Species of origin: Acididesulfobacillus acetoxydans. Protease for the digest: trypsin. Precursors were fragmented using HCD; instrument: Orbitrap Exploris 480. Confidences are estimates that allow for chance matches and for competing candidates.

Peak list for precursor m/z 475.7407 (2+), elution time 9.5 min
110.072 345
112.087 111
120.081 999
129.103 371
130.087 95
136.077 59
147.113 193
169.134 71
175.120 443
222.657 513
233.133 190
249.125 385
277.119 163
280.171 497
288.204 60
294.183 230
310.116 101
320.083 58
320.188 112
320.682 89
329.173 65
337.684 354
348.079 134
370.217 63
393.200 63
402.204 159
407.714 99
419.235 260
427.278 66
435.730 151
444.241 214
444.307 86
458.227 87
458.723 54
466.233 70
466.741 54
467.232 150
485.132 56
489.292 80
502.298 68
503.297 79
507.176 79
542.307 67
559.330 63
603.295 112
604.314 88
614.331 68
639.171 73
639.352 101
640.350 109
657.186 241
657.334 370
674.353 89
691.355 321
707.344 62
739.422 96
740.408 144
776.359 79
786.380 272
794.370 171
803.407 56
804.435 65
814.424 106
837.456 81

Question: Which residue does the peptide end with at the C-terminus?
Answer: Arginine (R).

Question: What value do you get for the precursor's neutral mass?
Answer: Multiplying (m/z − 1.00728) by 2 gives a neutral mass of 949.467 Da.

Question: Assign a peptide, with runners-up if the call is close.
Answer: FEDDLRR
Est. probability: 98%

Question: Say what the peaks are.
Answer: 175.12 is y1, 444.31 is y3, 559.33 is y4, 280.17 is y4^2, 674.35 is y5, 337.68 is y5^2, 803.41 is y6, 402.20 is y6^2, 277.12 is b2, 507.18 is b4, 776.36 is b6, 427.28 is y3-NH3, 542.31 is y4-NH3, 657.33 is y5-NH3, 329.17 is y5-NH3^2, 786.38 is y6-NH3, 393.20 is y6-H2O^2, 249.13 is a2, 466.74 is parent-H2O^2, 467.23 is parent-NH3^2, 112.09 is imm R-NH3, 120.08 is imm F